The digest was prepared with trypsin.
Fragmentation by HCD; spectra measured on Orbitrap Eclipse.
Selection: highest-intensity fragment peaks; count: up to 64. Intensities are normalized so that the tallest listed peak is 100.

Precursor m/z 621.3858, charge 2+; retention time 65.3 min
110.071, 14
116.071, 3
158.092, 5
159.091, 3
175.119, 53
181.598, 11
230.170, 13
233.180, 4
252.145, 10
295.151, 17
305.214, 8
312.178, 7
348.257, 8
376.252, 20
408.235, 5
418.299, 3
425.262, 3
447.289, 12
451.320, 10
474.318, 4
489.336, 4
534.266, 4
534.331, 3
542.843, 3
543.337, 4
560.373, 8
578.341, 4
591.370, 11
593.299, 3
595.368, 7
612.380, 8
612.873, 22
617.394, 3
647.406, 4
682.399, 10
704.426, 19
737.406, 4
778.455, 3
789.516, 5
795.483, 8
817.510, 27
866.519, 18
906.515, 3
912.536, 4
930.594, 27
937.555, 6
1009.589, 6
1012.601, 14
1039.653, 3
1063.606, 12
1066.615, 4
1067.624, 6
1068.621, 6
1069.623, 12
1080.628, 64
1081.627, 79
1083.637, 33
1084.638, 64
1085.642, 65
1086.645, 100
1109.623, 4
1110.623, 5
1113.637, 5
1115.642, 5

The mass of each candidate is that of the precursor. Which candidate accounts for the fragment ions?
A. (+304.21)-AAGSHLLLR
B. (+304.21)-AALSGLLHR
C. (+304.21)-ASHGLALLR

Best fit: B

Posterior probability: 99%
Assigned peaks:
immonium H: 110.071
y_1-17: 158.092
y_1: 175.119
y_2-17: 295.151
whole tag: 305.214
y_2: 312.178
a_1: 348.257
b_1: 376.252
y_3-17: 408.235
y_3: 425.262
b_2: 447.289
b_8(2+): 534.331
b_3: 560.373
y_5-17: 578.341
y_5: 595.368
parent-18(2+): 612.380
parent-17(2+): 612.873
b_4: 647.406
y_6: 682.399
b_5: 704.426
y_7-17: 778.455
a_6: 789.516
y_7: 795.483
b_6: 817.510
y_8: 866.519
b_7: 930.594